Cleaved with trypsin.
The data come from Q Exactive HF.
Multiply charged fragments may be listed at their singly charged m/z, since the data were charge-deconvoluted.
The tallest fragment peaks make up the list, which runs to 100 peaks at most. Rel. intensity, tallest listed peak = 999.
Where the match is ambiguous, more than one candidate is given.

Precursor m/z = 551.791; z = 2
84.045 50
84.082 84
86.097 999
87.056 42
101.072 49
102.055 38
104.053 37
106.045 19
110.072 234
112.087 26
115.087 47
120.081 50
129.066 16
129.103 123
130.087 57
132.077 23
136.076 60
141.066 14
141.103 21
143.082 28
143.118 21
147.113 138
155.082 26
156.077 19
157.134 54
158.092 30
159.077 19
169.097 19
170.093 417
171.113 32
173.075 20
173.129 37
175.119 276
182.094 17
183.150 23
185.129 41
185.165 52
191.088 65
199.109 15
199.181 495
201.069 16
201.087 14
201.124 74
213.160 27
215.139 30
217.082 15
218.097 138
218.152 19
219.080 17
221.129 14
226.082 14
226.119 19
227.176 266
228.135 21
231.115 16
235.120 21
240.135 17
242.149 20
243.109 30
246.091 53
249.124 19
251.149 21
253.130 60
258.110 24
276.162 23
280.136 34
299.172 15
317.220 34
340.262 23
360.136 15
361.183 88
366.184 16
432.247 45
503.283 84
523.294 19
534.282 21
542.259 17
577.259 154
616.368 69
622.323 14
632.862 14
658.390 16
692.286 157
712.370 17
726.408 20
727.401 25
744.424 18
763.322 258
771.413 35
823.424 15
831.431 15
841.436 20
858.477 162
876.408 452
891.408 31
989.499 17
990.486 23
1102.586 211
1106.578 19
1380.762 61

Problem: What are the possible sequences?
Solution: LILADTDADR
Match probability: 99%

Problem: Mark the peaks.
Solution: 175.12 is y1; 361.18 is y3; 577.26 is y5; 692.29 is y6; 763.32 is y7; 876.41 is y8; 989.50 is y9; 227.18 is b2; 340.26 is b3; 158.09 is y1-17; 199.18 is a2; 157.13 is internal-LA-28; 185.13 is internal-LA; 217.08 is internal-DT; 86.10 is immonium L/I; 112.09 is immonium R-17

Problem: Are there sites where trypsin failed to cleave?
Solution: Missed sites: 0.

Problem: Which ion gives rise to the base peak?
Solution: The peak at m/z 86.097 comes from immonium L/I, that is, the immonium ion of leucine or isoleucine.

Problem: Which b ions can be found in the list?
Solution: b2 and b3.

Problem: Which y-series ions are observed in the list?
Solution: y1, y3, y5, y6, y7, y8 and y9.